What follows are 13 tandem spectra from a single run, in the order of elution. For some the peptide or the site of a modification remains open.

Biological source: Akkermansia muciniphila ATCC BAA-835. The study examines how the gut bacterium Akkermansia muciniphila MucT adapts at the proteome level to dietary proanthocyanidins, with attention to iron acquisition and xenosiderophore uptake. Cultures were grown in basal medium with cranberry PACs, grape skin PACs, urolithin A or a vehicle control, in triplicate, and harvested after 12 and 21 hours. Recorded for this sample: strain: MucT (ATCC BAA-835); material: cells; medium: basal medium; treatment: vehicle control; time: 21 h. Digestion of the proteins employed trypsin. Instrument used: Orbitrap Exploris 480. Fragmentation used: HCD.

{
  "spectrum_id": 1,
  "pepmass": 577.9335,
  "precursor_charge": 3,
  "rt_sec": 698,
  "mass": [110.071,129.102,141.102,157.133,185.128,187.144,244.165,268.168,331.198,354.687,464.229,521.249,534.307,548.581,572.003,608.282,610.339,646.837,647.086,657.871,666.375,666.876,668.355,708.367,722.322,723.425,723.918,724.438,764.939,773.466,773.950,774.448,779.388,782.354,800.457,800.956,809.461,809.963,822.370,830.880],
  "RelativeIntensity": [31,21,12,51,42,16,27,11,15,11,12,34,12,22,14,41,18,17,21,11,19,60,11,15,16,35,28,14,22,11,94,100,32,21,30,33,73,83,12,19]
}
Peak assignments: [(464.229, "y4"), (521.249, "y5 +G"), (608.282, "y6 +S"), (722.322, "y7 +N"), (782.354, "y14^2"), (830.880, "y15^2 +P"), (822.370, "y15-NH3^2"), (141.102, "a2")]
Candidates, best first:
* APERPIDC[Propionamide]GNSGTGMR (0.35)

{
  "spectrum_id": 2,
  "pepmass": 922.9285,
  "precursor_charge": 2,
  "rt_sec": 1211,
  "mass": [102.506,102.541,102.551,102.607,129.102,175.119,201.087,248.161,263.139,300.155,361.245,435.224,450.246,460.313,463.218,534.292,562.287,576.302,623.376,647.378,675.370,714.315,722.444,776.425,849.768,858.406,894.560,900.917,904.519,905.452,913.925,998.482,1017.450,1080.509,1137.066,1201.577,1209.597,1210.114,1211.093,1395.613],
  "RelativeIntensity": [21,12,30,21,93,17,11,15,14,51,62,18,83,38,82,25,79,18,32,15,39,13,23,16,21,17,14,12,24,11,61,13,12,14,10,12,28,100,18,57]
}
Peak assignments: none
Candidates, best first: no reliable match

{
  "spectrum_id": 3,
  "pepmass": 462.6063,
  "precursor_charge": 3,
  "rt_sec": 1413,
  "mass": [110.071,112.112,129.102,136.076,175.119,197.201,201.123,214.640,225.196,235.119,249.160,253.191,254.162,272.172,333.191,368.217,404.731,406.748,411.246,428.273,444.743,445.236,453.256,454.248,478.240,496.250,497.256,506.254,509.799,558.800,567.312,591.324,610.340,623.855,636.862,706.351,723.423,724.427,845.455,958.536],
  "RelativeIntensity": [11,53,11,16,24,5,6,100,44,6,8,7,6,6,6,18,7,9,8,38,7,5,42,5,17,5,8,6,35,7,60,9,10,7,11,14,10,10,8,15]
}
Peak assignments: [(175.119, "y1 +R"), (428.273, "y3 +PR"), (214.640, "y3^2"), (404.731, "y6^2 +HKD"), (453.256, "y7^2 +P"), (509.799, "y8^2 +L"), (567.312, "y9^2 +D"), (623.855, "y10^2 +L"), (253.191, "b2 +[Delta:H(2)C(2)]-IL"), (368.217, "b3 +D"), (958.536, "b8"), (411.246, "y3-NH3"), (444.743, "y7-NH3^2"), (558.800, "y9-NH3^2"), (112.112, "a1"), (225.196, "a2"), (235.119, "internal-PH"), (254.162, "internal-PR"), (478.240, "internal-PHKD"), (110.071, "immonium H")]
Candidates, best first:
* [Delta:H(2)C(2)]-ILDLPHKDPRR (0.85)
Precursor error: +2.3 ppm

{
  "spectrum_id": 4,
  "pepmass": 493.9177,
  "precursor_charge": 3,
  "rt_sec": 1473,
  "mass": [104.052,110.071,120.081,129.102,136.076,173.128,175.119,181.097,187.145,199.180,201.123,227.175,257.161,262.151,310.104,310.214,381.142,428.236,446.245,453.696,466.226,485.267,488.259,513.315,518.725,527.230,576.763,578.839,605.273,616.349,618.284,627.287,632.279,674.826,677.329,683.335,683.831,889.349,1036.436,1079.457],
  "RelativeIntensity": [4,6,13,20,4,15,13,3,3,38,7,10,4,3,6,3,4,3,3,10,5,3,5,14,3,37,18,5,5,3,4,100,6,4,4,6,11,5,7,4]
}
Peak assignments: [(175.119, "y1 +R"), (446.245, "y3 +RD"), (453.696, "y8^2"), (527.230, "y9^2 +F"), (576.763, "y10^2 +V"), (627.287, "y11^2 +T"), (683.831, "y12^2 +I"), (227.175, "b2 +LI"), (428.236, "y3-H2O"), (889.349, "y8-NH3"), (674.826, "y12-H2O^2"), (310.214, "b3-H2O"), (199.180, "a2"), (173.128, "internal-TV-CO"), (201.123, "internal-TV"), (120.081, "immonium F")]
Candidates, best first:
* LITVFGC[Propionamide]GGDRDR (0.70)

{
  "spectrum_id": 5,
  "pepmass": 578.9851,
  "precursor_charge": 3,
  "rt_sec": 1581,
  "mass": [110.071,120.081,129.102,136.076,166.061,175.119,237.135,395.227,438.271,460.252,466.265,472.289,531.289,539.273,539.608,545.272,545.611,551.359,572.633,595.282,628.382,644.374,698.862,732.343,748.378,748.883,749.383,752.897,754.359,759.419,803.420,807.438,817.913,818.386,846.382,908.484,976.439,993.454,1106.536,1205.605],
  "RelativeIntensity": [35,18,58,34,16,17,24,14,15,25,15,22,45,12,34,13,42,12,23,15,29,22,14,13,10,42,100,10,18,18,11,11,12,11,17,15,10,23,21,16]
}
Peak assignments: [(175.119, "y1 +R"), (595.282, "y4 +QYE"), (732.343, "y5 +H"), (846.382, "y6 +N"), (993.454, "y7 +F"), (1106.536, "y8 +L"), (1205.605, "y9 +V"), (752.897, "y12^2 +SLV"), (803.420, "y13^2 +T"), (110.071, "immonium H"), (120.081, "immonium F"), (136.076, "immonium Y")]
Candidates, best first:
* KTSLVVLFNHQYER as its M+1 isotope (0.99)

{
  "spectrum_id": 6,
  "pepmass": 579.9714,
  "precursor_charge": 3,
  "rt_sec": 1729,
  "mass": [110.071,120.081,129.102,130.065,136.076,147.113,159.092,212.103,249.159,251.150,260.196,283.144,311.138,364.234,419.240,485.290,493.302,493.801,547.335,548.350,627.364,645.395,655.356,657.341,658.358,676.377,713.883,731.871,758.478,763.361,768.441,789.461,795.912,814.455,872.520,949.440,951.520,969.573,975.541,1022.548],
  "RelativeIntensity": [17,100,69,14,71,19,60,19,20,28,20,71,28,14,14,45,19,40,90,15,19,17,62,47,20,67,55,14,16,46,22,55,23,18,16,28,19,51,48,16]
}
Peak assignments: [(147.113, "y1 +K"), (260.196, "y2 +L"), (814.455, "y6"), (951.520, "y7 +H"), (1022.548, "y8 +A"), (657.341, "y10^2 +YQ"), (713.883, "y11^2 +I"), (311.138, "b2 +FY"), (129.102, "y1-H2O"), (283.144, "a2"), (110.071, "immonium H"), (120.081, "immonium F"), (136.076, "immonium Y"), (159.092, "immonium W")]
Candidates, best first:
* FYIYQAHWRPDLK as its M+1 isotope (0.99)

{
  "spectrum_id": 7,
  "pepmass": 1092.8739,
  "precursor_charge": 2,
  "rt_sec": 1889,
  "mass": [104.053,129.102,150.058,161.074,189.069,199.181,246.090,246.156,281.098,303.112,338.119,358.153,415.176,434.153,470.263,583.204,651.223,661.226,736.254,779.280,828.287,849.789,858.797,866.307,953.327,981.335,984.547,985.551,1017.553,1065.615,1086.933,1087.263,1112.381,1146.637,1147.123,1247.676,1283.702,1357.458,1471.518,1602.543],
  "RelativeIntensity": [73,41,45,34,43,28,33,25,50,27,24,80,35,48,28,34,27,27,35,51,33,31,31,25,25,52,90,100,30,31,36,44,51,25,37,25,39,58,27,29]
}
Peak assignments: [(150.058, "y1 +M"), (281.098, "y2 +M"), (338.119, "y3 +G"), (583.204, "y6 +GGM"), (828.287, "y9 +GGM"), (1112.381, "b12"), (1357.458, "b15 +GGM"), (1471.518, "b17 +GG"), (736.254, "b17^2"), (1602.543, "b18 +M"), (858.797, "b20^2 +GG"), (849.789, "b20-H2O^2"), (246.090, "internal-GGM"), (303.112, "internal-GGMG"), (104.053, "immonium M")]
Candidates, best first:
* KS[Dehydrated]CSCGSGASDM[Oxidation]GGMGGMGGMGMM (0.10)
* KSCS[Dehydrated]CGSGASDM[Oxidation]GGMGGMGGMGMM (0.10)
* KSCSCGS[Dehydrated]GASDM[Oxidation]GGMGGMGGMGMM (0.10)
* KSCSCGSGAS[Dehydrated]DM[Oxidation]GGMGGMGGMGMM (0.10)
The doubt is over which residue is modified.

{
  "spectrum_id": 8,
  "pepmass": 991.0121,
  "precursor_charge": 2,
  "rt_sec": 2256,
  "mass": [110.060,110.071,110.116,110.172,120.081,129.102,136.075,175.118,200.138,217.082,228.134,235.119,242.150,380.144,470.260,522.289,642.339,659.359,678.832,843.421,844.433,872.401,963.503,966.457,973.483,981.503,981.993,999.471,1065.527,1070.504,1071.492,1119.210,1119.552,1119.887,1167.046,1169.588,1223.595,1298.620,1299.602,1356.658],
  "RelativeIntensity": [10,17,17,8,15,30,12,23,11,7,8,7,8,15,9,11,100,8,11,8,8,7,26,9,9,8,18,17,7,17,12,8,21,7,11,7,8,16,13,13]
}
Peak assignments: [(175.118, "y1 +R"), (522.289, "y8^2"), (659.359, "b7"), (642.339, "y5-NH3"), (981.503, "parent-H2O^2"), (981.993, "parent-NH3^2"), (120.081, "immonium F"), (136.075, "immonium Y")]
Candidates, best first:
* AVNLGFGYDRVENALWR as its M+1 isotope (0.60)

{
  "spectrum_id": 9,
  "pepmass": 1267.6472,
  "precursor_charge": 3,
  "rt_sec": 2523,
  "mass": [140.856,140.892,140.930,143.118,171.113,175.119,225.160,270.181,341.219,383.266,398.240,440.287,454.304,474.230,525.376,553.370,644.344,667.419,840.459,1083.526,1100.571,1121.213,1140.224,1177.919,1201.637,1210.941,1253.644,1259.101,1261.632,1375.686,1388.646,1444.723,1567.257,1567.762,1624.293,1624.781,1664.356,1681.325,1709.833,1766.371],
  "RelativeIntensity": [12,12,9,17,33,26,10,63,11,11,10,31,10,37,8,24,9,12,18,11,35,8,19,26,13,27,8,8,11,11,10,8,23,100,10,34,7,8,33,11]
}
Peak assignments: [(175.119, "y1 +R"), (474.230, "y4 +PSD"), (644.344, "y6 +GI"), (840.459, "y8 +PV"), (1100.571, "y10 +PY"), (1201.637, "y11 +T"), (1444.723, "y13 +GW"), (1375.686, "y24^2"), (1567.762, "y28^2"), (1624.781, "y29^2 +N"), (1681.325, "y30^2 +L"), (1709.833, "y31^2 +G"), (1766.371, "y32^2 +L"), (1177.919, "y32^3"), (1210.941, "y33^3 +V"), (171.113, "b2 +AV"), (270.181, "b3 +V"), (383.266, "b4 +L"), (440.287, "b5 +G"), (553.370, "b6 +L"), (667.419, "b7 +N"), (1664.356, "b31^2"), (1083.526, "y10-NH3"), (143.118, "a2"), (525.376, "a6"), (1261.632, "parent-H2O^3"), (398.240, "internal-LGLN")]
Candidates, best first:
* AVVLGLNPSAEKQ[Deamidated]MRDYLSGPEGWTPYPVGIPSDR (0.35)

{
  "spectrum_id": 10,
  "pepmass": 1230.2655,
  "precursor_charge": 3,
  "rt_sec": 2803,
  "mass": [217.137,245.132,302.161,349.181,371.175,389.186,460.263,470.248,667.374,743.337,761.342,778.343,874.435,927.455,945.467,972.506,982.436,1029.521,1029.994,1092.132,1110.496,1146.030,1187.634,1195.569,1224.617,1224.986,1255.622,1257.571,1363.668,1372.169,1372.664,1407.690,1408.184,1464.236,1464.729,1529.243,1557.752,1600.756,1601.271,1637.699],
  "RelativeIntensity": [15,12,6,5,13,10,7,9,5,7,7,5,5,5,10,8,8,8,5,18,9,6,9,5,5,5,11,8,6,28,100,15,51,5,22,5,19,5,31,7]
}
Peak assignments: [(349.181, "y3 +SSR"), (778.343, "y6 +WNE"), (982.436, "y8 +GF"), (1110.496, "y10 +GA"), (1257.571, "y11 +F"), (1146.030, "y20^2"), (1195.569, "y21^2 +V"), (1372.664, "y25^2"), (1408.184, "y26^2 +A"), (1464.729, "y27^2 +I"), (1529.243, "y28^2 +E"), (1557.752, "y29^2 +G"), (1601.271, "y30^2 +S"), (245.132, "b2 +ML"), (389.186, "b4 +GS"), (761.342, "b8"), (874.435, "b9 +I"), (945.467, "b10 +A"), (1363.668, "y25-H2O^2"), (371.175, "b4-H2O"), (470.248, "b5-H2O"), (743.337, "b8-H2O"), (927.455, "b10-H2O"), (217.137, "a2")]
Candidates, best first:
* MLGSVSGEIAPGSLVNVYDKN[Deamidated]GELFGAGFWNESSR (0.75)
* MLGSVSGEIAPGSLVN[Deamidated]VYDKNGELFGAGFWNESSR (0.15)
The doubt is over which residue is modified.

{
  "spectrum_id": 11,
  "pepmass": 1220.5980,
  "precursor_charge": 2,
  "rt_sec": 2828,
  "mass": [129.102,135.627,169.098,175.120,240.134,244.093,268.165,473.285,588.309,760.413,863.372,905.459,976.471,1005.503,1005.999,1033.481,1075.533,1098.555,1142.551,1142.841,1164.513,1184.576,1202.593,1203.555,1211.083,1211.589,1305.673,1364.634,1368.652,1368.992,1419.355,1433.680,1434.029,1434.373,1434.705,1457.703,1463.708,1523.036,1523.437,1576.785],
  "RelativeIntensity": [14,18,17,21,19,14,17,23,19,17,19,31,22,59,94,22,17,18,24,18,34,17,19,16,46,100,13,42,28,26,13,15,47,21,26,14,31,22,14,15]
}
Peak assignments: [(175.120, "y1 +R"), (473.285, "y4 +NIA"), (588.309, "y5 +D"), (1033.481, "y9"), (1164.513, "y10 +M"), (1364.634, "y12 +SI"), (1463.708, "y13 +V"), (1576.785, "y14 +L"), (1005.503, "y19^2"), (1098.555, "y20^2 +W"), (244.093, "b2 +EN"), (863.372, "b8"), (976.471, "b9 +L"), (1075.533, "b10 +V"), (1211.083, "parent-H2O^2"), (1211.589, "parent-NH3^2"), (1005.999, "y19^2 isotope")]
Candidates, best first:
* ENWPGAAHLVSIMAQMDDNIAR as its M+1 isotope (0.90)

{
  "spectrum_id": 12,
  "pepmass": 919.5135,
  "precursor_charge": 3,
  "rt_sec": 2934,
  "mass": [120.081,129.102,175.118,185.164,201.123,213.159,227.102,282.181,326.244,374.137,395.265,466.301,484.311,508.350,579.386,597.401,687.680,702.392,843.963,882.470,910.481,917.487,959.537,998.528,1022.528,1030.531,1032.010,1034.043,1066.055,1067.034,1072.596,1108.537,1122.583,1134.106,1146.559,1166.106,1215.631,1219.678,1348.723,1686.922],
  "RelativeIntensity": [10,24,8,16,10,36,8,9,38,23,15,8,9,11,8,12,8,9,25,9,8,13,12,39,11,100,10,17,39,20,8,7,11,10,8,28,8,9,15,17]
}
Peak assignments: [(175.118, "y1 +R"), (702.392, "y7"), (959.537, "y9 +EK"), (1072.596, "y10 +I"), (1219.678, "y11 +F"), (1348.723, "y12 +E"), (1686.922, "y16"), (843.963, "y16^2"), (917.487, "y17^2 +M[Oxidation]"), (1030.531, "y19^2 +PE"), (1066.055, "y20^2 +A"), (1122.583, "y21^2 +L"), (1166.106, "y22^2 +S"), (1215.631, "y23^2 +V"), (213.159, "b2 +VL"), (326.244, "b3 +L"), (998.528, "y19-CH4SO^2"), (1034.043, "y20-CH4SO^2"), (1134.106, "y22-CH4SO^2"), (185.164, "a2"), (201.123, "internal-SL"), (227.102, "internal-PE"), (282.181, "internal-LAP"), (374.137, "internal-PEM[Oxidation]"), (120.081, "immonium F")]
Candidates, best first:
* VLLVSLAPEM[Oxidation]PGAIEFIEKATANGIR as its M+1 isotope (0.99)

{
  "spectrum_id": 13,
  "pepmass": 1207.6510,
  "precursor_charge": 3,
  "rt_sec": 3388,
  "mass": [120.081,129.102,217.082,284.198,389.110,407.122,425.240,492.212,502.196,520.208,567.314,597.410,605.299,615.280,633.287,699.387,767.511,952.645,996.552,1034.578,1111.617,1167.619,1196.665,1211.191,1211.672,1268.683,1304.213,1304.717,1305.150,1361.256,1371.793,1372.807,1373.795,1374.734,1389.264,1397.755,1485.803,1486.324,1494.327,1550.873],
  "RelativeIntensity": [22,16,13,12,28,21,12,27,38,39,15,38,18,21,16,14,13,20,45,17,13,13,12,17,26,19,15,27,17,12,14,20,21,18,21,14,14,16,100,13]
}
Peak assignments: [(597.410, "y5"), (767.511, "y7 +GI"), (952.645, "y9 +GK"), (1111.617, "y21^2"), (1211.191, "y23^2 +AQ"), (1268.683, "y24^2 +D"), (1304.213, "y25^2 +A"), (1389.264, "y27^2 +GL"), (1494.327, "y29^2 +PL"), (1550.873, "y30^2 +L"), (217.082, "b2 +SE"), (407.122, "b4 +SC"), (520.208, "b5 +I"), (633.287, "b6 +L"), (1485.803, "y29-NH3^2"), (389.110, "b4-H2O"), (502.196, "b5-H2O"), (615.280, "b6-H2O"), (492.212, "a5"), (605.299, "a6"), (284.198, "internal-LGL"), (567.314, "internal-PLGLAD"), (1304.717, "y25^2 isotope")]
Candidates, best first:
* SESCILPLGLADAQGLSQLVADIEEDGKGIPVLLR as its M+1 isotope (0.90)